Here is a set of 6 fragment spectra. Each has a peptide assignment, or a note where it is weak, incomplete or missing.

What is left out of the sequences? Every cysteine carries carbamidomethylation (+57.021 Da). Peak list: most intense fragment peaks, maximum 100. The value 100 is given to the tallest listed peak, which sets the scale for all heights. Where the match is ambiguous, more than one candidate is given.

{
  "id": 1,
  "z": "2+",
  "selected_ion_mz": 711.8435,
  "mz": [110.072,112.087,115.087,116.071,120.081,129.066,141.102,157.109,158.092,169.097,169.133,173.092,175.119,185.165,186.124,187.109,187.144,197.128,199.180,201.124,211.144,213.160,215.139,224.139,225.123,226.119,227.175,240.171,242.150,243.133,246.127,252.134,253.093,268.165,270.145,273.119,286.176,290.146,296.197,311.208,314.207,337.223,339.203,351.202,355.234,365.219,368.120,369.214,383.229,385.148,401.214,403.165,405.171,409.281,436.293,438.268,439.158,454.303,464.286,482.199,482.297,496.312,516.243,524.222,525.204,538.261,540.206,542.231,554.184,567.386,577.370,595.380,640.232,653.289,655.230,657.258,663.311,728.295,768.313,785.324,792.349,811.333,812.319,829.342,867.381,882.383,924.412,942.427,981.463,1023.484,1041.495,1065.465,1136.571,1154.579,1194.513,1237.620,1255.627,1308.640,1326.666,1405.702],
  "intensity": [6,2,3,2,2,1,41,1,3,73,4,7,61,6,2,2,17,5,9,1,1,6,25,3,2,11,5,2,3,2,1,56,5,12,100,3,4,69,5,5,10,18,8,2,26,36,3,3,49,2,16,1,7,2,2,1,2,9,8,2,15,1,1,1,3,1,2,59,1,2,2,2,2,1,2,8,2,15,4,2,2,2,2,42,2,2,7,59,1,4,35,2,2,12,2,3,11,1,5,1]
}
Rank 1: LLECLEFDPER as its M+2 isotope
Est. probability: 50%
Precursor neutral mass: 1421.672 Da (M+2 peak)
Annotated peaks: 112.087 R-NH3 immonium | 120.081 F immonium | 157.109 y1-H2O | 158.092 y1-NH3 | 175.119 y1 | 199.180 a2 | 227.175 b2 | 401.214 y3 | 516.243 b4 | 663.311 y5 | 792.349 y6 | 1065.465 y8 | 1194.513 y9

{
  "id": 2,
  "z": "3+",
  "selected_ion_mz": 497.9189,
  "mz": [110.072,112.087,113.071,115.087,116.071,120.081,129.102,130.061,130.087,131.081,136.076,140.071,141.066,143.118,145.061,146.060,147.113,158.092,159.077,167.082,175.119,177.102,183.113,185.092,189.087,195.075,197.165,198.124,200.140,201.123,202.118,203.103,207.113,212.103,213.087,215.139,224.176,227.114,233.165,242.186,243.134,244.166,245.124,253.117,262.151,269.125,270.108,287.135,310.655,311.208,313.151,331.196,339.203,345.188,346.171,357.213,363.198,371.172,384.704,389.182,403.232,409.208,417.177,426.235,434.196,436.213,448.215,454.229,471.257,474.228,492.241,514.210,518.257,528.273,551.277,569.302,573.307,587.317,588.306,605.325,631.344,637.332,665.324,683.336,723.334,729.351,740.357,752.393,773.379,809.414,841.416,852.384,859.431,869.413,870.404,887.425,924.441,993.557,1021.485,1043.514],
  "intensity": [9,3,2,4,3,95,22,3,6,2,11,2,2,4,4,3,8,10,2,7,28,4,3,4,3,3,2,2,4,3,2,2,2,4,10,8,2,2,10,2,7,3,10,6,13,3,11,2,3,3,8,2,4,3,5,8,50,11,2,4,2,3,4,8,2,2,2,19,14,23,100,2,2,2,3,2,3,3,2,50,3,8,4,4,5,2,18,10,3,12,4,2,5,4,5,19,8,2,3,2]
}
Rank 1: KLDNPN[+0.9840]GFIETSR
Est. probability: 99%
Precursor neutral mass: 1490.735 Da
Order not fixed by the main ion series: K1-L2
Annotated peaks: 112.087 R-NH3 immonium | 120.081 F immonium | 158.092 y1-NH3 | 175.119 y1 | 185.092 int(PN[+0.9840]-CO) | 189.087 int(TS) | 212.103 int(NP) | 213.087 int(PN[+0.9840]) | 215.139 int(IE-CO) | 224.176 b2-H2O | 242.186 b2 | 243.134 int(IE) | 245.124 y2-NH3 | 262.151 y2 | 270.108 int(PN[+0.9840]G) | 339.203 b3-H2O | 345.188 y3-H2O | 346.171 y3-NH3 | 357.213 b3 | 363.198 y3 | 417.177 int(PN[+0.9840]GF) | 454.229 b4-NH3 | 471.257 b4 | 474.228 y4-H2O | 492.241 y4 | 551.277 b5-NH3 | 587.317 y5-H2O | 605.325 y5 | 665.324 b6-H2O | 683.336 b6 | 723.334 b7-NH3 | 740.357 b7 | 752.393 y6 | 809.414 y7 | 859.431 a8 | 869.413 b8-H2O | 870.404 b8-NH3 | 887.425 b8 | 924.441 y8 | 1021.485 y9

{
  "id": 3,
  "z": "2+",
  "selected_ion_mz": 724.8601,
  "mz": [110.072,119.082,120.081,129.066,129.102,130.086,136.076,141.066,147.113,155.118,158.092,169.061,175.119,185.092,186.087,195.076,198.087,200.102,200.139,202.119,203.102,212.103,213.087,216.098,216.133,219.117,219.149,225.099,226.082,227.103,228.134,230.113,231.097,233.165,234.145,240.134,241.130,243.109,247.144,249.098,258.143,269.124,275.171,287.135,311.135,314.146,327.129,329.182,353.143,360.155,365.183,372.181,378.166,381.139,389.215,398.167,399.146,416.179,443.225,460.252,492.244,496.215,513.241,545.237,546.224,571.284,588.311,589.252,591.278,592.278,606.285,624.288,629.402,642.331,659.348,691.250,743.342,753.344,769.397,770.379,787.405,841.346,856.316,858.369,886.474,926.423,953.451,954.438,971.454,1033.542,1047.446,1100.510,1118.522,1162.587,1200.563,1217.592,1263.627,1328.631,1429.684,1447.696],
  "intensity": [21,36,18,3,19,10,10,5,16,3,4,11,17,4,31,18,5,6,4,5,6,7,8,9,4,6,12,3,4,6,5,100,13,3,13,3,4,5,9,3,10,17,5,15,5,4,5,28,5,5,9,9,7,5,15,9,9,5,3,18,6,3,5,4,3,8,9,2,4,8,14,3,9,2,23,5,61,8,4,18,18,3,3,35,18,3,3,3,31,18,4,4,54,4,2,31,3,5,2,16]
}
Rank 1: TQVFLDHNTSER as its M+2 isotope
Est. probability: 90%
Precursor neutral mass: 1447.706 Da (M+2 peak)
Order not fixed by the main ion series: T1-Q2, T9-E11
Annotated peaks: 110.072 H immonium | 120.081 F immonium | 158.092 y1-NH3 | 175.119 y1 | 198.087 int(NT-H2O) | 200.139 int(QV-CO) | 202.119 a2 | 212.103 b2-H2O | 213.087 b2-NH3 | 216.098 int(NT) | 219.149 int(VF-CO) | 228.134 int(QV) | 230.113 b2 | 247.144 int(VF) | 287.135 y2-NH3 | 329.182 b3 | 492.244 y4 | 589.252 y5-NH3 | 606.285 y5 | 743.342 y6 | 841.346 y7-NH3 | 858.369 y7 | 953.451 y8-H2O | 971.454 y8 | 1100.510 y9-H2O | 1118.522 y9 | 1200.563 y10-NH3 | 1217.592 y10 | 1328.631 y11-NH3

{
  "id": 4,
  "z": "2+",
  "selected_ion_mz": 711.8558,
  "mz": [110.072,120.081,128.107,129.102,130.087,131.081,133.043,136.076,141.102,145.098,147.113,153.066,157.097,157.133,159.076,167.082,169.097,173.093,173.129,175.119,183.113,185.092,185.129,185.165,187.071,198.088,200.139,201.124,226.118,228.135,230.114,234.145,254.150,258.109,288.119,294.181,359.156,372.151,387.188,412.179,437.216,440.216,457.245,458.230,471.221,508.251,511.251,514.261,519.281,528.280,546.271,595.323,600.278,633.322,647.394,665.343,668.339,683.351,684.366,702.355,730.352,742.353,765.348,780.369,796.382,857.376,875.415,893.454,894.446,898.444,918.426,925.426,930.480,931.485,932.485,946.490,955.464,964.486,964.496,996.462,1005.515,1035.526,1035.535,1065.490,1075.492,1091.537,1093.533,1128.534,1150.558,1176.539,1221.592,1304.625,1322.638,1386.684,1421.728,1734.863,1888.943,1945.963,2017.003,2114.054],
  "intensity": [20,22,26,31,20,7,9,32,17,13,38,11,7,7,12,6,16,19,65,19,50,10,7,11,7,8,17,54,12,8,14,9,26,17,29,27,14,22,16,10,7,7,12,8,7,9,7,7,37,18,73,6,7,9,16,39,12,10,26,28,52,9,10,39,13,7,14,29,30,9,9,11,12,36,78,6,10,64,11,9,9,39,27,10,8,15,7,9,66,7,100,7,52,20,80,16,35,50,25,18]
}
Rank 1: VTADAALDHAYFK as its M+1 isotope
Est. probability: 99%
Precursor neutral mass: 1421.697 Da (M+1 peak)
Order not fixed by the main ion series: none
Annotated peaks: 110.072 H immonium | 120.081 F immonium | 129.102 y1-H2O | 130.087 y1-NH3 | 136.076 Y immonium | 145.098 int(TA-CO) | 147.113 y1 | 157.133 int(AL-CO) | 159.076 int(AD-CO) | 173.093 int(TA) | 173.129 a2 | 183.113 b2-H2O | 185.129 int(AL) | 187.071 int(AD) | 201.124 b2 | 254.150 b3-H2O | 258.109 int(ADA) | 288.119 int(TAD) | 294.181 y2 | 359.156 int(TADA) | 387.188 b4 | 437.216 int(ALDH) | 440.216 b5-H2O | 457.245 y3 | 458.230 b5 | 511.251 b6-H2O | 528.280 y4 | 665.343 y5 | 702.355 precursor-H2O^2 | 780.369 y6 | 893.454 y7 | 964.486 y8 | 1035.526 y9 | 1128.534 b11 | 1150.558 y10 | 1221.592 y11 | 1304.625 y12-H2O | 1322.638 y12

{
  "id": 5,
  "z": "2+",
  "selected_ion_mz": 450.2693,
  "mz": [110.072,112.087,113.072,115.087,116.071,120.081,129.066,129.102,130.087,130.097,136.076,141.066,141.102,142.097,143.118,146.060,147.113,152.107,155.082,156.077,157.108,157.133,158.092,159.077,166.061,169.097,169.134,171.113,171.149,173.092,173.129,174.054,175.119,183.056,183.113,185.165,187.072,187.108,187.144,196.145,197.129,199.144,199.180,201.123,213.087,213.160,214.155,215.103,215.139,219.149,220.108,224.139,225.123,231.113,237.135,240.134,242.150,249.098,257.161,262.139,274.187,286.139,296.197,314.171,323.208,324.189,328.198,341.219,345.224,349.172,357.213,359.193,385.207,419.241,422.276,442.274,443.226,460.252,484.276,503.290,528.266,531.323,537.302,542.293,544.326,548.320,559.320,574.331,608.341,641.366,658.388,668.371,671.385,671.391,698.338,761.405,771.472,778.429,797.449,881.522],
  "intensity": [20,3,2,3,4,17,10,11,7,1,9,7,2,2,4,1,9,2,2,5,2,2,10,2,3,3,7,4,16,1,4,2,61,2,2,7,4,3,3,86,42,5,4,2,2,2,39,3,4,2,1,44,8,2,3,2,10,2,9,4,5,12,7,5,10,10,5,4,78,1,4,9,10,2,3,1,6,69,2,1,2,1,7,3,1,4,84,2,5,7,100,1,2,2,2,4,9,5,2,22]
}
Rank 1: QLVVDAVR
Est. probability: 99%
Precursor neutral mass: 898.524 Da
Order not fixed by the main ion series: none
Annotated peaks: 112.087 R-NH3 immonium | 143.118 int(AV-CO) | 157.108 y1-H2O | 158.092 y1-NH3 | 159.077 int(DA-CO) | 171.113 int(AV) | 171.149 int(VV-CO) | 175.119 y1 | 185.165 int(LV-CO) | 187.072 int(DA) | 187.108 int(VD-CO) | 199.144 int(VV) | 213.160 int(LV) | 214.155 a2 | 215.103 int(VD) | 224.139 b2-H2O | 225.123 b2-NH3 | 242.150 b2 | 257.161 y2-NH3 | 274.187 y2 | 286.139 int(VDA) | 314.171 int(VVD) | 323.208 b3-H2O | 324.189 b3-NH3 | 328.198 y3-NH3 | 341.219 b3 | 345.224 y3 | 385.207 int(VVDA) | 422.276 b4-H2O | 443.226 y4-NH3 | 460.252 y4 | 537.302 b5-H2O | 542.293 y5-NH3 | 559.320 y5 | 608.341 b6-H2O | 641.366 y6-NH3 | 658.388 y6 | 771.472 y7

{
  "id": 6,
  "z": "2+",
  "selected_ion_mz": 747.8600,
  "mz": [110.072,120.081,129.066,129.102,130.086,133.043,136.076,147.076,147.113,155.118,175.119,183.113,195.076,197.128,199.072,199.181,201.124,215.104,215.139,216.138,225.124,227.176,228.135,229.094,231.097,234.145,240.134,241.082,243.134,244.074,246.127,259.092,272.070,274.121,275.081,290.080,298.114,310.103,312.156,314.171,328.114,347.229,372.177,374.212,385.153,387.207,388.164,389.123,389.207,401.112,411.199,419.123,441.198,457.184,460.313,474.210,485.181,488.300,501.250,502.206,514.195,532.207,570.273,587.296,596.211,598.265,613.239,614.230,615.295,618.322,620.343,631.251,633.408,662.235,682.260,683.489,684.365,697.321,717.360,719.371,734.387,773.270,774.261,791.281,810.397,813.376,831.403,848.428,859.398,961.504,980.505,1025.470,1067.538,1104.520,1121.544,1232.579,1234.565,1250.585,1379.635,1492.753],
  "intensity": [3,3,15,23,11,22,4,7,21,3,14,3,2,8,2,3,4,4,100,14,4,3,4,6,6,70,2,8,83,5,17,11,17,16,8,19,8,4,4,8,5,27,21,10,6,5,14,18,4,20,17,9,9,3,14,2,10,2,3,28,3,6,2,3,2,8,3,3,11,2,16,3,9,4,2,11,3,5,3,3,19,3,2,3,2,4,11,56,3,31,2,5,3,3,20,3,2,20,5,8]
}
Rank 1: IEECINNCLISK as its M+2 isotope
Est. probability: 99%
Precursor neutral mass: 1493.705 Da (M+2 peak)
Order not fixed by the main ion series: none
Annotated peaks: 129.102 y1-H2O | 130.086 y1-NH3 | 133.043 C(cam) immonium | 147.113 y1 | 183.113 int(IS-H2O) | 199.181 int(LI-CO) | 201.124 int(IS) | 215.139 a2 | 225.124 b2-H2O | 227.176 int(LI) | 228.135 int(IN) | 229.094 int(NN) | 231.097 int(EE-CO) | 234.145 y2 | 241.082 int(EE-H2O) | 243.134 b2 | 246.127 int(CI-CO) | 259.092 int(EE) | 272.070 int(EC-H2O) | 274.121 int(CI) | 275.081 int(NC) | 290.080 int(EC) | 347.229 y3 | 372.177 b3 | 387.207 int(CLI) | 388.164 int(CIN) | 389.123 int(NNC) | 401.112 int(EEC-H2O) | 419.123 int(EEC) | 460.313 y4 | 501.250 int(NCLI) | 502.206 int(CINN) | 514.195 b4-H2O | 532.207 b4 | 620.343 y5 | 717.360 y6-NH3 | 734.387 y6 | 831.403 y7-NH3 | 848.428 y7 | 1104.520 y9-NH3 | 1121.544 y9 | 1232.579 y10-H2O | 1250.585 y10 | 1379.635 y11

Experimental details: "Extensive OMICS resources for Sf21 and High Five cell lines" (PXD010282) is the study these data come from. Species listed for the study: Spodoptera frugiperda and Trichoplusia ni. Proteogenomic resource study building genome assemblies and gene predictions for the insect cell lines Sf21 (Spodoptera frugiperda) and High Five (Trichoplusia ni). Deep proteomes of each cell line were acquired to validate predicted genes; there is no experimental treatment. The proteins underwent trypsin digestion. Peaks come from MaxQuant's processed lists, in which most multiply charged fragments are given as 1+.